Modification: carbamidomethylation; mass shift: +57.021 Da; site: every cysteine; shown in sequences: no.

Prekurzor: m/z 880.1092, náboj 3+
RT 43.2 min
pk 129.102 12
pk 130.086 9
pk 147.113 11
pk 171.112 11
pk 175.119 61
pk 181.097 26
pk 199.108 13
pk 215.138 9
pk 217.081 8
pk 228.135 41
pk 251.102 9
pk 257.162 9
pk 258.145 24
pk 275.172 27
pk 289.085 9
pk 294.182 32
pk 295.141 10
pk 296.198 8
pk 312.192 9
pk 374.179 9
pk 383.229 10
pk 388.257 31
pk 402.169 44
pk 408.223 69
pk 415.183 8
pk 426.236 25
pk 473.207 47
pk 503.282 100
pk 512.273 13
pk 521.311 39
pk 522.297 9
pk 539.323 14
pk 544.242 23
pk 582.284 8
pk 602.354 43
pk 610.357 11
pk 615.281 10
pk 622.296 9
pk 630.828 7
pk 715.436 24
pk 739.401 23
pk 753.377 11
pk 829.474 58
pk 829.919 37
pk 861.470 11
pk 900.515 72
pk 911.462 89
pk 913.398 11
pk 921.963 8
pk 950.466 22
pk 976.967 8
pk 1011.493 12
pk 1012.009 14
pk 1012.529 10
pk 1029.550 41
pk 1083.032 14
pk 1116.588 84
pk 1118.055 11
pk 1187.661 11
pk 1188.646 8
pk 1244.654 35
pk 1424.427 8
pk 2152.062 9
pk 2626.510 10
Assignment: INPTIAEGPSPTSEGASEANLVDLQK (99%)
Molecular formula: C112H184N30O43
Error: -2.9 ppm
Matched intensity: 68%
Backbone bonds with an ion: 18 of 25
From protein: Dual specificity mitogen-activated protein kinase kinase 2 (MAP2K2, P36507)
Position in protein: 14-39
Observed mass: 2637.306 Da
Residues the ladder does not order: I1-N2, P3-T4, P9-S10, P11-E14, G15-A16
Peak annotations:
503.282 y4
1116.588 y10
900.515 y8
408.223 b4-18
829.474 y7
602.354 y5
228.135 b2
1029.550 y9
521.311 b5-18
829.919 y16^2
1244.654 y12
294.182 internal PTI-18
388.257 y3
275.172 y2
181.097 internal PT-18
426.236 b4
258.145 y2-17
715.436 y6
739.401 b7
950.466 y19^2
539.323 b5
199.108 internal PT
512.273 internal PTIAE
129.102 y1-18
171.112 internal PT-28
610.357 b6
147.113 y1
1012.529 y9-17
383.229 internal PTIA
130.086 y1-17
522.297 b5-17
312.192 internal PTI
215.138 internal TI
257.162 y2-18
217.081 internal SE
415.183 internal PTSE
921.963 y18^2

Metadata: Sample species: Homo sapiens. MS2 fragmentation method: HCD.